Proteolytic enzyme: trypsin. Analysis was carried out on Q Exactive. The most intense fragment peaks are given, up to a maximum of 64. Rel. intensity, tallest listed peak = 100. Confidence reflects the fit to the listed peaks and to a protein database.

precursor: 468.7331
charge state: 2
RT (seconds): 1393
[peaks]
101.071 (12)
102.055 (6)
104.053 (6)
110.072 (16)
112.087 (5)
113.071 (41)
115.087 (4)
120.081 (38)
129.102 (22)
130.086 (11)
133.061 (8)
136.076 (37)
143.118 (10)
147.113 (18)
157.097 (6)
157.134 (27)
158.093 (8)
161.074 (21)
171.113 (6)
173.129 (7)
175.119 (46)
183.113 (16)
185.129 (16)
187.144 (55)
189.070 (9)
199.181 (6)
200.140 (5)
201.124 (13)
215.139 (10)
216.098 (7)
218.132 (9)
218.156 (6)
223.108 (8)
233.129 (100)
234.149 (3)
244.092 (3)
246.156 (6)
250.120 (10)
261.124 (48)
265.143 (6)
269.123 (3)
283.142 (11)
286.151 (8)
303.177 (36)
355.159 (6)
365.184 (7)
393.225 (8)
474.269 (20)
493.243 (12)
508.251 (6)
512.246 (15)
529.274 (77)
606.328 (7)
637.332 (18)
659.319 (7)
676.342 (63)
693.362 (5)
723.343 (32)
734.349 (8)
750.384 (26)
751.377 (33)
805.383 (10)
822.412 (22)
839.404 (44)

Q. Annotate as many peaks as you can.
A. 175.119 y1+ +R, 303.177 y2+ +Q, 529.274 y4+ +PE, 265.143 y4++, 676.342 y5+ +F, 839.404 y6+ +Y, 261.124 b2+ +PY, 158.093 y1-NH3+, 286.151 y2-NH3+, 512.246 y4-NH3+, 659.319 y5-NH3+, 233.129 a2+, 355.159 internal PEQ, 101.071 imm(Q), 102.055 imm(E), 112.087 imm(R-NH3), 120.081 imm(F), 136.076 imm(Y)

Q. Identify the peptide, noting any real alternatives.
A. PYFPEQR
Match confidence: 98%